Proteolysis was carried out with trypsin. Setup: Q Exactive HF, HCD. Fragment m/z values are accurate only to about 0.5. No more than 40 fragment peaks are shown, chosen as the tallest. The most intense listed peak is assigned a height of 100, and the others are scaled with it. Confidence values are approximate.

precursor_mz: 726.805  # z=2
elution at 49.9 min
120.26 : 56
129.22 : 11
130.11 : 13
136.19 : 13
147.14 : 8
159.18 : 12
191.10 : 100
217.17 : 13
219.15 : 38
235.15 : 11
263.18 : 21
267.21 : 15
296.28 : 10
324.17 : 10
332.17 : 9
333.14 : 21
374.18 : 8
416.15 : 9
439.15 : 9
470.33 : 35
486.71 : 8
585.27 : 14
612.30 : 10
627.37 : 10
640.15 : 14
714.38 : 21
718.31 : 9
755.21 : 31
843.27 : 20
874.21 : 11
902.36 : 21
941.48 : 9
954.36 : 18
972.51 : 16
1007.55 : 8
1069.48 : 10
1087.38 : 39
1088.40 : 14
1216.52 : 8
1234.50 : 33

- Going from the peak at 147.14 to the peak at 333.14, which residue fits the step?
  Here the gap is 186.00, a match for tryptophan (W) with its residue mass of 186.08.

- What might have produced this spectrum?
  #1 AFFDEEEDHWK - 99%

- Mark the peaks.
  a2 191.10, imm F 120.26, y8 1087.38, b2 219.15, y3 470.33, y9 1234.50, y5 714.38, y2 333.14, y6 843.27, y7-18 954.36, y7 972.51, y4 585.27, y8 13C 1088.40, y1-17 130.11, imm W 159.18, y1-18 129.22, y8-18 1069.48, y9-18 1216.52, y1 147.14, y7^2+ 486.71

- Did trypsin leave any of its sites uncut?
  It has none.

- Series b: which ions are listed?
  b2.

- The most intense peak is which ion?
  m/z 191.10, ion a2, the first 2 residues (AF), charge 1+, minus CO.

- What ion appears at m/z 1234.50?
  At m/z 1234.50: y9, corresponding to the last 9 residues (FDEEEDHWK), charge 1+.